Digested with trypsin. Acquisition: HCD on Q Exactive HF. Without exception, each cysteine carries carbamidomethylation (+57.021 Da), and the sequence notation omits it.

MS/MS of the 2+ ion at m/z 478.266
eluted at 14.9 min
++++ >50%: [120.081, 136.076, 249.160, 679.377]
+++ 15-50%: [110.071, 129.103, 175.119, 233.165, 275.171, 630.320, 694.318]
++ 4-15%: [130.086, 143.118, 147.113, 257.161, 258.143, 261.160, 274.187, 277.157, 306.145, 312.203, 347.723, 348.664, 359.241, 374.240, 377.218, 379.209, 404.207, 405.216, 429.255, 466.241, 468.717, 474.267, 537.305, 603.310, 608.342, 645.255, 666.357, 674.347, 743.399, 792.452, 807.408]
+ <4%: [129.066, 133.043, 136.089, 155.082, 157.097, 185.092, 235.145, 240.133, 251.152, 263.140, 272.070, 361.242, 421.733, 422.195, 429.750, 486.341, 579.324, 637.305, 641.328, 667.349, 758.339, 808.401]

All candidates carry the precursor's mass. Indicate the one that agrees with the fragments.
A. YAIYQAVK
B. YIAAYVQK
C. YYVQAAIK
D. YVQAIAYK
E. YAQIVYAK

Option B, YIAAYVQK. Matched b and y ions stand at 3 for A, 8 for B, 2 for C, 3 for D and 2 for E.

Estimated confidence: firm, 99%
What each peak is: imm(Y) (136.076) | a2 (249.160) | y6 (679.377) | y1-H2O (129.103) | y2 (275.171) | AAY internal (306.145) | b2 (277.157) | y1 (147.113) | y7 (792.452) | y3 (374.240) | y5 (608.342) | y2-NH3 (258.143) | AAYV internal (405.216) | y4 (537.305) | y2-H2O (257.161) | y1-NH3 (130.086) | YV-CO internal (235.145) | YV internal (263.140)
Looks chimeric with: QCSLSGFR/2 at m/z 477.73, with y1 (175.119) | y3 (379.209) | y4 (466.241) | y5 (579.324) | y6 (666.357)